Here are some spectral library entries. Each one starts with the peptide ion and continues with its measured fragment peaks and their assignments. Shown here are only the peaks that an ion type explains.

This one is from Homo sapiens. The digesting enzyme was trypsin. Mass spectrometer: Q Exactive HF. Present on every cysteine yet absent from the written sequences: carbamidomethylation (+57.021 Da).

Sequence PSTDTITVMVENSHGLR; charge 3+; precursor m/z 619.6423
(157.097 29) <a2>
(175.119 25) <y1>
(345.221 27) <y3>
(401.166 23) <b4>
(683.359 50) <y6>
(698.332 38) <b7-H2O>
(716.334 29) <b7>
(797.392 22) <b8-H2O>
(812.399 100) <y7>
(911.470 77) <y8>
(1042.509 97) <y9>
(1141.569 32) <y10>
(1242.629 44) <y11>
How sure: 0.99

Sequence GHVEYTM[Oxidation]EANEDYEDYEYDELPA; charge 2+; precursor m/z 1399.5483
(300.192 34) <y3>
(586.266 30) <b5>
(963.387 100) <b8>
(1034.419 97) <b9>
(1148.456 34) <b10>
(1277.512 30) <b11>
(1278.509 37) <b11 iso1>
(1392.554 85) <b12>
(1555.602 36) <b13>
(1684.623 43) <b14>
(1799.657 40) <b15>
(2091.740 41) <b17>
How sure: 0.98